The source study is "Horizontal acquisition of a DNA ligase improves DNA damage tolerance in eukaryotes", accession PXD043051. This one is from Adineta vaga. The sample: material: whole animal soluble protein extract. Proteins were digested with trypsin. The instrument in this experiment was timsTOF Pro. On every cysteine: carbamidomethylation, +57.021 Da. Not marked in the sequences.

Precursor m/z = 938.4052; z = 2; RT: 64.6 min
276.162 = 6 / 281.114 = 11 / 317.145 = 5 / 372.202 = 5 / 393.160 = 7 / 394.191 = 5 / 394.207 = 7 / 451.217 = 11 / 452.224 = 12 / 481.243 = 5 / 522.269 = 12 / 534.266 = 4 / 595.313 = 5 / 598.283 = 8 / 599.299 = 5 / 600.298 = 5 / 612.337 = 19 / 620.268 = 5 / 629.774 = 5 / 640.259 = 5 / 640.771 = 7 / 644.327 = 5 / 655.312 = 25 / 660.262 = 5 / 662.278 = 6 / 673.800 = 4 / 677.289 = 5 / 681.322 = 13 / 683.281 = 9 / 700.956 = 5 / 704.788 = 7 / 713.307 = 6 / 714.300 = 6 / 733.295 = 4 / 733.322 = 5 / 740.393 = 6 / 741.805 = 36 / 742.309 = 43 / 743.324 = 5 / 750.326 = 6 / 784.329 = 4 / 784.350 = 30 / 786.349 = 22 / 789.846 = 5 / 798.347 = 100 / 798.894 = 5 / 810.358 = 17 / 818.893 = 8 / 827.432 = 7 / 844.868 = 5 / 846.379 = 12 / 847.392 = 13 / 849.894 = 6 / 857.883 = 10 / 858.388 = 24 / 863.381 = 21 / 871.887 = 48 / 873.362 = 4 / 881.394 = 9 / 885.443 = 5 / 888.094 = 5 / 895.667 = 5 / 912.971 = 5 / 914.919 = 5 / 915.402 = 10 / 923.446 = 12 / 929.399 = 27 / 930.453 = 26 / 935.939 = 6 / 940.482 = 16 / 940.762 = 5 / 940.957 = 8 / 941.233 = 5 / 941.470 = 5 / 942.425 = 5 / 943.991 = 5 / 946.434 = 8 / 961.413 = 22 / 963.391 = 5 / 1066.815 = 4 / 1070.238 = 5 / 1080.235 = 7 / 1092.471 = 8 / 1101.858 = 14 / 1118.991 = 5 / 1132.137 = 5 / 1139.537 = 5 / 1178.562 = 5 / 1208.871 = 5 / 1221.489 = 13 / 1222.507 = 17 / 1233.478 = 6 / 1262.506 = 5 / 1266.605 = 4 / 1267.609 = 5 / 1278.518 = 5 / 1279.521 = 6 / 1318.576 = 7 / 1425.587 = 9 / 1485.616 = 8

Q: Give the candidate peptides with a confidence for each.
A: {"KEEKESDDEMGFGLFD": "99%"}

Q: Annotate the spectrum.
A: y2+ 281.11; MGFG internal 393.16; y3+ 394.19; y4+ 451.22; y5+ 598.28; b5+ 644.33; y6+ 655.31; b12-NH3++ 704.79; b12++ 713.31; b13-NH3++ 733.30; b13++ 741.81; b13++ M+1 742.31; y7+ 786.35; b14-NH3++ 789.85; b14++ 798.35; b7+ 846.38; b15-NH3++ 863.38; b15++ 871.89; y8+ 915.40; prec-H2O++ 929.40; b8+ 961.41; b10+ 1221.49; b11+ 1278.52; b11+ M+1 1279.52; b12+ 1425.59

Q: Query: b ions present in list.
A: b5, b7, b8, b10, b11, b12, b13, b14 and b15.

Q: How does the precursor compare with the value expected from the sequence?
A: Theory gives m/z 938.4013; the error is then +4.2 ppm.